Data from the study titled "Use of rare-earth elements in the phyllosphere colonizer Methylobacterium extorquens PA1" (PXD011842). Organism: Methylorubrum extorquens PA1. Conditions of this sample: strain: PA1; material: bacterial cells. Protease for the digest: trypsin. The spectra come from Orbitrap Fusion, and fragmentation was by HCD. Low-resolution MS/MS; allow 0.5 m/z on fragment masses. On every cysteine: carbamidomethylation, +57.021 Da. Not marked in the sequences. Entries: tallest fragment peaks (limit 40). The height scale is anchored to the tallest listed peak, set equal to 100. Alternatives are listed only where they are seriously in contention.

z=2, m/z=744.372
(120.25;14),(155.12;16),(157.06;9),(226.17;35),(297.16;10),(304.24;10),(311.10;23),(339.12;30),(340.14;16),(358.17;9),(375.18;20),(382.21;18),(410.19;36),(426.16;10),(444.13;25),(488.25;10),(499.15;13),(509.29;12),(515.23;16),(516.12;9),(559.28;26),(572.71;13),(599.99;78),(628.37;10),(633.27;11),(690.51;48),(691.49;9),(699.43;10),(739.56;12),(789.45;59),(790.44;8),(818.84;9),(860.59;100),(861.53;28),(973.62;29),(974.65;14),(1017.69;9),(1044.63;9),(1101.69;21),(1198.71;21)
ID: [+43.0058]-DMPGAIAVMALAER (confidence 85%)
Molecular formula: C62H106N18O20S2
Calculated monoisotopic mass: 1486.7272 Da
Backbone bonds with an ion: 11 of 13
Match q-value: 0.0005
Organism: Methylorubrum extorquens
Measured neutral mass: 1486.729 Da
Residues the ladder does not order: D1-M2, E13-R14
Peak annotations:
(120.25;14) n/a,(155.12;16) n/a,(157.06;9) y1-H2O,(226.17;35) n/a,(297.16;10) n/a,(304.24;10) y2,(311.10;23) n/a,(339.12;30) n/a,(340.14;16) n/a,(358.17;9) y3-NH3,(375.18;20) y3,(382.21;18) n/a,(410.19;36) n/a,(426.16;10) b4-H2O,(444.13;25) b4,(488.25;10) y4,(499.15;13) n/a,(509.29;12) n/a,(515.23;16) b5,(516.12;9) n/a,(559.28;26) y5,(572.71;13) n/a,(599.99;78) y12²⁺,(628.37;10) b6,(633.27;11) n/a,(690.51;48) y6,(691.49;9) y6 M+1,(699.43;10) b7,(739.56;12) n/a,(789.45;59) y7,(790.44;8) y7 M+1,(818.84;9) n/a,(860.59;100) y8,(861.53;28) y8 M+1,(973.62;29) y9,(974.65;14) y9 M+1,(1017.69;9) n/a,(1044.63;9) y10,(1101.69;21) y11,(1198.71;21) y12